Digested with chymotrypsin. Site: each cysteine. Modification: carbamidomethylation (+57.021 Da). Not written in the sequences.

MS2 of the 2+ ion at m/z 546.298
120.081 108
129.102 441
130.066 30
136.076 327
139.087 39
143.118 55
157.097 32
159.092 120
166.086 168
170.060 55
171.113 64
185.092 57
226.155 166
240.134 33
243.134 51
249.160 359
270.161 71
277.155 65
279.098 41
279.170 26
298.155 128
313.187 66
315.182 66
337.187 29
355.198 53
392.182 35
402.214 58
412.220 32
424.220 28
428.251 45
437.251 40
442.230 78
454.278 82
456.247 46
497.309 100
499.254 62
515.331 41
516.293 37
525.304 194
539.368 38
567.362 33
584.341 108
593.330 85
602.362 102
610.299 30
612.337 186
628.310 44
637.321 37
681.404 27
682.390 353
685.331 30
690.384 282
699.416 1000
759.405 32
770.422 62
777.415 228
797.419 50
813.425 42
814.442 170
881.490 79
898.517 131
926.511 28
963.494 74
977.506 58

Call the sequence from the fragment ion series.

The precursor sits at m/z 546.298 with charge 2+, so the neutral mass is 1090.581 Da.

y series, C-terminal residue first, counted from water plus a proton (19.018):
y1 166.086: +147.068 = F
y2 279.170: +113.084 = L/I
y ion 593.330: +314.160 = possibly K + W
y ion 690.384: +97.054 = P
y ion 777.415: +87.031 = S
y ion 963.494: +186.079 = W
Delta (MH+ - last y): 128.09 = K

Reading the b ions from the N-terminus, with a proton (1.007) as the start:
b2 315.182: +314.175 = possibly K + W
b3 402.214: +87.032 = S
b ion 813.425: +411.211 = a gap (residues unknown)
b ion 926.511: +113.086 = L/I
MH+ less water exceeds the last b ion by 147.07, corresponding to F

These steps get as far as KWSP[gap 314.160]LF, leaving the gaps open. Each L may be isoleucine.

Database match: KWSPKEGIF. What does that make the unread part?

- KEG: calculated 314.159, observed 314.160
The whole peptide comes to 1090.581 Da, against 1090.581 measured.

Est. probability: 98%
Fragment assignments: 166.086 (y1+); 279.170 (y2+); 593.330 (y5+); 690.384 (y6+); 777.415 (y7+); 963.494 (y8+); 315.182 (b2+); 402.214 (b3+); 813.425 (b7+); 926.511 (b8+); 759.405 (y7-H2O+); 298.155 (b2-NH3+); 898.517 (a8+); 313.187 (int SPK); 337.187 (int PKE-H2O); 355.198 (int PKE); 412.220 (int PKEG); 428.251 (int KEGI); 442.230 (int SPKE); 525.304 (int PKEGI); 120.081 (imm F); 159.092 (imm W)